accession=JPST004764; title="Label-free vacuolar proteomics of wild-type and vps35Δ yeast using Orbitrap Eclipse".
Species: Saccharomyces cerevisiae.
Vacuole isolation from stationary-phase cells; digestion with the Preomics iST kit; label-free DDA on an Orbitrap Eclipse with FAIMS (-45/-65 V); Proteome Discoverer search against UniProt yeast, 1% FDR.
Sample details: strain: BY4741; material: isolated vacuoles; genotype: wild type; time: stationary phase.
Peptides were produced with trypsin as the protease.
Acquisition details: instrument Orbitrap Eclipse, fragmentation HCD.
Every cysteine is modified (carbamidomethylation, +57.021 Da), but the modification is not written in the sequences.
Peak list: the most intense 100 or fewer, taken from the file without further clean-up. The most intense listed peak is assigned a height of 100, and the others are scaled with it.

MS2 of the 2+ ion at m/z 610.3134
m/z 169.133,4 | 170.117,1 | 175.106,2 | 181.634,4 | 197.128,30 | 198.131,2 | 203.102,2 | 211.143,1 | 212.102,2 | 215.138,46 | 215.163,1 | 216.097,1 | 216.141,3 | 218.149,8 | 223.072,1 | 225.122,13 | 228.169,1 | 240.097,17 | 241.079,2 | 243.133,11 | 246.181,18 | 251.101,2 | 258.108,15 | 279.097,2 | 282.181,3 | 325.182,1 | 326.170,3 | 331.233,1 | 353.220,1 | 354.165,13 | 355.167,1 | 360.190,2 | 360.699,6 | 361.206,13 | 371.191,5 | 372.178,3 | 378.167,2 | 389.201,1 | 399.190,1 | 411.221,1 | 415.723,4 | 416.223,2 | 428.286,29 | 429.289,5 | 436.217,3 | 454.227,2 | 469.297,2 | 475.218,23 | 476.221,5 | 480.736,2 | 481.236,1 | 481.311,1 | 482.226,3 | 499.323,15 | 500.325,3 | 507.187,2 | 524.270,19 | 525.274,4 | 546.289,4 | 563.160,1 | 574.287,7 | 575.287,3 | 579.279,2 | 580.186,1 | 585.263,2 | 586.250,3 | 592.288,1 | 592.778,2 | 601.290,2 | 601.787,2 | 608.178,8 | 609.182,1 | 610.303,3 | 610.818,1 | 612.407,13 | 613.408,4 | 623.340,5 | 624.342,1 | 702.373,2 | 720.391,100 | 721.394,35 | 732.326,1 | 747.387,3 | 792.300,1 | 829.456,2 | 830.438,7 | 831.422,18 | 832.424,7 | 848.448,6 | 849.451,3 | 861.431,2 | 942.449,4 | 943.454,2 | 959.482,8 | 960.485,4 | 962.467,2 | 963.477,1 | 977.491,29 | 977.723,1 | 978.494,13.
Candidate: EIEQPVYDVK [very high]
Mods: none
Calculated monoisotopic mass: 1218.6132 Da
Error: -0.8 ppm
Taxon: Saccharomyces cerevisiae
Peptide ends: one end was not made by the enzyme
Residues whose order the peaks leave open: E1-I2, V9-K10
Fragment matches:
y6 720.391
a2 215.138
y6+i 721.394
int. PV 197.128
y8 977.491
int. PVYD 475.218
y4 524.270
y7-NH3 831.422
y2 246.181
int. EQ-H2O 240.097
int. EQ 258.108
b2-H2O 225.122
b3-H2O 354.165
y8+i 978.494
y3 361.206
b2 243.133
y8-H2O 959.482
int. PVYDV 574.287
y7-NH3+i 832.424
y7-H2O 830.438
y6²⁺ 360.699
y7 848.448
y5 623.340
int. PVYD+i 476.221
int. IEQ 371.191
y4+i 525.274
y7-H2O²⁺ 415.723
y8-H2O+i 960.485
int. PV-CO 169.133
int. PVYDV+i 575.287
a2+i 216.141
y7+i 849.451
b3 372.178
b4-H2O 482.226
int. YD 279.097
int. PVY 360.190
y7-H2O²⁺+i 416.223
int. EQPV 454.227
int. VYD 378.167
int. PV+i 198.131
y8-NH3²⁺ 480.736
b5-H2O 579.279
int. YD-CO 251.101
y5+i 624.342
b3-H2O+i 355.167
y2-H2O 228.169
y8-NH3²⁺+i 481.236